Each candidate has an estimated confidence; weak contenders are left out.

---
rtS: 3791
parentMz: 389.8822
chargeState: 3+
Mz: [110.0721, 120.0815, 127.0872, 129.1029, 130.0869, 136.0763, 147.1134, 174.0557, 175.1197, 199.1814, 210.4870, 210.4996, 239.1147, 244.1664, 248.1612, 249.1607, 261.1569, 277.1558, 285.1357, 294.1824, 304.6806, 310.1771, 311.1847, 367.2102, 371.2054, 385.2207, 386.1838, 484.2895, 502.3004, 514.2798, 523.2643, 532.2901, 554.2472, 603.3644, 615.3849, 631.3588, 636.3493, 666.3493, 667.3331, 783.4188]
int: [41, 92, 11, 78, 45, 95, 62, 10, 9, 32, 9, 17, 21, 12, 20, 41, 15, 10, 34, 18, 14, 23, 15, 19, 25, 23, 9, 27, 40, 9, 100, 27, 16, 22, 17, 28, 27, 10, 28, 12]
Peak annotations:
y_1 +K	147.1134
y_2 +T	248.1612
y_3 +H	385.2207
y_4 +F	532.2901
b_3 +GPR	311.1847
b_5 +PD	523.2643
b_6 +I	636.3493
b_7 +F	783.4188
y_1-18	129.1029
y_1-17	130.0869
y_3-18	367.2102
y_4-18	514.2798
a_2	127.0872
internal-HT	239.1147
internal-FH	285.1357
internal-FHT	386.1838
H immonium	110.0721
F immonium	120.0815
Putative peptide: GPRPDIFHTK
Assignment confidence: confident
Other candidates: nothing close
PTMs: none
Intensity explained: 55%
Cleavages seen: 6 of 9
Taxon: Drosophila melanogaster
Observed mass: 1166.625 Da
Stretches of unproven order: G1-R3, P4-D5

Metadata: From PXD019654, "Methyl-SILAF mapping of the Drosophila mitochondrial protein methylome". Species sampled: Drosophila melanogaster. Digestion protease: trypsin. The technique used to fragment the peptides was HCD.